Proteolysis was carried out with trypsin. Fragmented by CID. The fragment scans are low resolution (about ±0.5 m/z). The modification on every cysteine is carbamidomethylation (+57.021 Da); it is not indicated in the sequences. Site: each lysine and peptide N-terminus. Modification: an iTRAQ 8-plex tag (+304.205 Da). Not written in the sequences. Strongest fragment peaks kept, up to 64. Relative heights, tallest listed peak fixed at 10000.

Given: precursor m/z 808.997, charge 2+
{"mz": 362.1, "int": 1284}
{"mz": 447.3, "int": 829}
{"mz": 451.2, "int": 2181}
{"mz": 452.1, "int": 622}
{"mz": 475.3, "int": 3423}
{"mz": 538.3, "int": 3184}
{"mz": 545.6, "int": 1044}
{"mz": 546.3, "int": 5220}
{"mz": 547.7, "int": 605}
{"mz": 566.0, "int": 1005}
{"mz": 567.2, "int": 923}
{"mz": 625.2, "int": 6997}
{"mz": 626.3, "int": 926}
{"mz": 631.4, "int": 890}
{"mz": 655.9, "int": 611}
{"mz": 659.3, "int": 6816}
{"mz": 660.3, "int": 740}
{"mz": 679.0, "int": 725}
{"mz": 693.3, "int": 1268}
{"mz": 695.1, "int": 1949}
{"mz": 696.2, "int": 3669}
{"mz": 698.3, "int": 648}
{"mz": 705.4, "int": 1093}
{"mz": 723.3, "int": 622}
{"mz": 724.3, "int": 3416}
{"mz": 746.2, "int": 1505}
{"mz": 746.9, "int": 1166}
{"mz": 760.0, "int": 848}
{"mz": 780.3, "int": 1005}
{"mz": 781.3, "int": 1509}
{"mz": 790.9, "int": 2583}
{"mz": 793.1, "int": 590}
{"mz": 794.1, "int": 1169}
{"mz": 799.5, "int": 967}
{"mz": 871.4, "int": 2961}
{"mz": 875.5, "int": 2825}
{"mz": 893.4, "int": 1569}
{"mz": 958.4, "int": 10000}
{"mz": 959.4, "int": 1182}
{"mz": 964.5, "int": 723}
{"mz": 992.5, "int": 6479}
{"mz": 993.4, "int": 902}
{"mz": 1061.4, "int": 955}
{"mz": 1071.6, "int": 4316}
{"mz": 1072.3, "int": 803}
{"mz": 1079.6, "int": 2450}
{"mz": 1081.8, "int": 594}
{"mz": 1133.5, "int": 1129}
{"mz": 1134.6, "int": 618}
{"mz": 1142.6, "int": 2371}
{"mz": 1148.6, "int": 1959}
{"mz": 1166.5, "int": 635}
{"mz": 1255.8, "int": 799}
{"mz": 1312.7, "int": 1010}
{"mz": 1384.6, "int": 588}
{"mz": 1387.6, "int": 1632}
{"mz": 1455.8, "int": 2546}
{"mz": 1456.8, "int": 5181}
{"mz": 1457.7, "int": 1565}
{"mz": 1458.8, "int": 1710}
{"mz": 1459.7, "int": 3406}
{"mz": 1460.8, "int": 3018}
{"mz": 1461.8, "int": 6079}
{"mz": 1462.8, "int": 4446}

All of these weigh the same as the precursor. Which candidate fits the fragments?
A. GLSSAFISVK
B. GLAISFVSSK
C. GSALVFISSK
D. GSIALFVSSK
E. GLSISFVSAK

Option B. Matched b and y ions per candidate: 6 for A, 18 for B, 8 for C, 12 for D and 6 for E.

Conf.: firm
Fragment annotation:
m/z 362.1: b1
m/z 447.3: a2
m/z 451.2: y1
m/z 452.1: y1 iso1
m/z 475.3: b2
m/z 538.3: y2
m/z 546.3: b3
m/z 625.2: y3
m/z 626.3: y3 iso1
m/z 631.4: a4
m/z 659.3: b4
m/z 660.3: b4 iso1
m/z 724.3: y4
m/z 871.4: y5
m/z 875.5: b6-H2O
m/z 893.4: b6
m/z 958.4: y6
m/z 959.4: y6 iso1
m/z 964.5: a7
m/z 992.5: b7
m/z 993.4: b7 iso1
m/z 1071.6: y7
m/z 1079.6: b8
m/z 1142.6: y8
m/z 1148.6: b9-H2O
m/z 1166.5: b9
m/z 1255.8: y9